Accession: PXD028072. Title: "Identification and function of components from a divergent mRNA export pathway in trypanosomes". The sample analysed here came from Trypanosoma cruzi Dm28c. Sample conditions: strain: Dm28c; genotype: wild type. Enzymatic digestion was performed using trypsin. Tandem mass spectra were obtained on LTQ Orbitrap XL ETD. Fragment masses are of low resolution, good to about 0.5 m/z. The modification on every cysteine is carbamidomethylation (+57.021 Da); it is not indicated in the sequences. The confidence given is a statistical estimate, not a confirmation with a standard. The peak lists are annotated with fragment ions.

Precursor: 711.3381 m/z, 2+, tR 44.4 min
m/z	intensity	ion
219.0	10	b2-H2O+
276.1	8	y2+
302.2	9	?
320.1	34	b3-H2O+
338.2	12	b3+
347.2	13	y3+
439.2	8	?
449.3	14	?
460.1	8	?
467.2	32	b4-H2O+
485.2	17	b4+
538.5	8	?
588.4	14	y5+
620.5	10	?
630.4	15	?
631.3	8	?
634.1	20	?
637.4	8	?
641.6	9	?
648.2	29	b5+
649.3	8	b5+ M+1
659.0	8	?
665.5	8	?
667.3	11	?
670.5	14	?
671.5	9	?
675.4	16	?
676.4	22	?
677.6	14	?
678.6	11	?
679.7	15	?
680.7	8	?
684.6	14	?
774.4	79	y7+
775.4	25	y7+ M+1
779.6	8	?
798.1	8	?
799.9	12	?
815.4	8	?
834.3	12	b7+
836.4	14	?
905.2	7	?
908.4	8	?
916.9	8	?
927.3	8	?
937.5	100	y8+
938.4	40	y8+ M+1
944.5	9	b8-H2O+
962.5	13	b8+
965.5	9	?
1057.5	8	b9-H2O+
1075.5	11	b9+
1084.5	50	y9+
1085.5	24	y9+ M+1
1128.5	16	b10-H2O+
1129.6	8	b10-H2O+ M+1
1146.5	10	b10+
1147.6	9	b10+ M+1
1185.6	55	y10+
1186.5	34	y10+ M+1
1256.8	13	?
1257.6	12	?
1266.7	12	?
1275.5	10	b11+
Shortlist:
1. [Formyl]-HATFYGEQLAEK, strong, 85%
2. anything else, very weak, 15%
Mods: formylation on the N-terminus; Theoretical neutral mass: 1420.6623 Da; Backbone bonds with an ion: 9 of 11; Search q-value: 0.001; Observed mass: 1420.662 Da